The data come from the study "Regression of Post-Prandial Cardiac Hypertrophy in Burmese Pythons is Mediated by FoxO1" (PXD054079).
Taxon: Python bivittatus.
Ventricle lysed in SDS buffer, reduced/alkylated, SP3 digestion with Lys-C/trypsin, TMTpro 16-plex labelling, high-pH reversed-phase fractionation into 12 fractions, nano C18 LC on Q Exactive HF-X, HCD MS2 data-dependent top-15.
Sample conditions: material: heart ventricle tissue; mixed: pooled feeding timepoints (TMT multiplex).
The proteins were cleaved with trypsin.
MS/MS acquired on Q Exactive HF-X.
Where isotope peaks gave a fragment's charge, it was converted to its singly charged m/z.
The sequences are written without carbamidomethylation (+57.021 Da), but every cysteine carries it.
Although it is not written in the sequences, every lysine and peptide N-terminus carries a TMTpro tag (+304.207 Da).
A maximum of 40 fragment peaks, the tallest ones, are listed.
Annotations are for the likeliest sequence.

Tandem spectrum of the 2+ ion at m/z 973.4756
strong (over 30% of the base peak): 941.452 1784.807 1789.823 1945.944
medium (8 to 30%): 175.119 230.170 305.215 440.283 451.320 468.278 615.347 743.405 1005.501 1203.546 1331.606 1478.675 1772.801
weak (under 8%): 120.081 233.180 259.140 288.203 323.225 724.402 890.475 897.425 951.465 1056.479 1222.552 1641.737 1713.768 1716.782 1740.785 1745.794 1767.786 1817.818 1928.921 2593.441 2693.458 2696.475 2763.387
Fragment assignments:
y1 +R	175.119
y6	724.402
y8 +GC	941.452
y9 +D	1056.479
y10 +F	1203.546
y11 +Q	1331.606
y12 +F	1478.675
b1 +Y	468.278
b2 +F	615.347
b3 +Q	743.405
b4 +F	890.475
b5 +D	1005.501
b7 +GC	1222.552
y2-NH3	259.140
a1	440.283
parent	1945.944
imm. F	120.081
intact tag	305.215
Sequence: YFQFDGCTFTVTR
Probability: 99%
Mods: only the fixed ones
Molecular formula: C83[13C]7H129N19[15N]2O25S
Mass error: +0.1 ppm
Intensity explained: 57%
Bond coverage: 7 of 12
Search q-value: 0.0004
Taxon: Python bivittatus
Neutral mass: 1944.937 Da
Order not shown by the fragments: G6-C7, T8-T12